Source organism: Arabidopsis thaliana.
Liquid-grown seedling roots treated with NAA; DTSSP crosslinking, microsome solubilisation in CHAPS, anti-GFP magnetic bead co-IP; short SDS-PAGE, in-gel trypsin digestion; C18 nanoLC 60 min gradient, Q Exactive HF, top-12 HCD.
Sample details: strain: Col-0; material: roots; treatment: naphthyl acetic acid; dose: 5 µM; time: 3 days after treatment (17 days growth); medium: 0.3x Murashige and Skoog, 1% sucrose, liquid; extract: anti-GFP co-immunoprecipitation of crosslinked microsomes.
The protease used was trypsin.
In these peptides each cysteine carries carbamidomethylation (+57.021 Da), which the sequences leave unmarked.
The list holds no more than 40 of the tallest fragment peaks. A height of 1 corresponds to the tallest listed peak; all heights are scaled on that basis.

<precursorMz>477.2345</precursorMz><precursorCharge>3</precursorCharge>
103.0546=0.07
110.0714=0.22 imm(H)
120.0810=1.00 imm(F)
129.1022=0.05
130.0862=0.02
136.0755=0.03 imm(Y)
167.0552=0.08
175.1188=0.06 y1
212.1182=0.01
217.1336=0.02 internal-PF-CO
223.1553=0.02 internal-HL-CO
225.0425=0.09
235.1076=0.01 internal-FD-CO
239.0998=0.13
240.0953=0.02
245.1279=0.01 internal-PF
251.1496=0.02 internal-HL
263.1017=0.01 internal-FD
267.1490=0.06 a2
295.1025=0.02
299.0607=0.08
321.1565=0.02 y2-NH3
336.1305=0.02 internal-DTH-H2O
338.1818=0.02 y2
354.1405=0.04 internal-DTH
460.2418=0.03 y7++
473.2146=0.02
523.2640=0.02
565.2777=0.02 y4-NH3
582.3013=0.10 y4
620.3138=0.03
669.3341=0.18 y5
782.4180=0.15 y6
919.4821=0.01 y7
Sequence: FFDTHLSPFYR 99%
Calculated mass: 1428.6826 Da
Cleavages seen: 6 of 10
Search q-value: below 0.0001
Measured neutral mass: 1428.682 Da
Order taken from the database: F1-T4, P8-F9